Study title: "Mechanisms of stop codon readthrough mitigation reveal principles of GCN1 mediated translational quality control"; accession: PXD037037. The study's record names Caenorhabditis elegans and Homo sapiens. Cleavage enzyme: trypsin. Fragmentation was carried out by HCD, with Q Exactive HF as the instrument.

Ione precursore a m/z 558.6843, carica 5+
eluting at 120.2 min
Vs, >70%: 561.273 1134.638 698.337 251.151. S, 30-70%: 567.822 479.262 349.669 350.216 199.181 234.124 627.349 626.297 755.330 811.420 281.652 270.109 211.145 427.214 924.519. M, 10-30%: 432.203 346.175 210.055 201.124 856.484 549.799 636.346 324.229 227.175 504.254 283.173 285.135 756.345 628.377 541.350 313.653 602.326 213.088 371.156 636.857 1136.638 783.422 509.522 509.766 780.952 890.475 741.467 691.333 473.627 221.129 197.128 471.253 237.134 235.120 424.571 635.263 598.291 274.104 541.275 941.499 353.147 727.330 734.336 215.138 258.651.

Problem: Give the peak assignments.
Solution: 504.254 (y5); 561.273 (y6 +G); 698.337 (y7 +H); 349.669 (y7²⁺); 811.420 (y8 +I); 1134.638 (y11 +PIL); 567.822 (y11²⁺); 636.346 (y12²⁺ +H); 424.571 (y12³⁺); 783.422 (y14²⁺ +FF); 251.151 (b2 +IH); 350.216 (b3 +V); 479.262 (b4 +E); 626.297 (b5 +M[Oxidation]); 313.653 (b5²⁺); 755.330 (b6 +E); 627.349 (y12-H2O²⁺); 199.181 (int IL-CO); 201.124 (int TV); 211.145 (int PI); 227.175 (int IL); 235.120 (int HP); 237.134 (int HV); 270.109 (int PGD); 274.104 (int GDT); 285.135 (int FH); 324.229 (int PIL); 371.156 (int PGDT); 432.203 (int FFH)

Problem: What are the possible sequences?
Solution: IHVEM[Oxidation]EPGDTVFFHPILIHGSGANR (confidence 0.99)

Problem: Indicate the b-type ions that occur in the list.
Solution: b2, b3, b4, b5 and b6.

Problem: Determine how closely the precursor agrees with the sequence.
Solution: From the calculated m/z, 558.6824, an error of +3.4 ppm follows.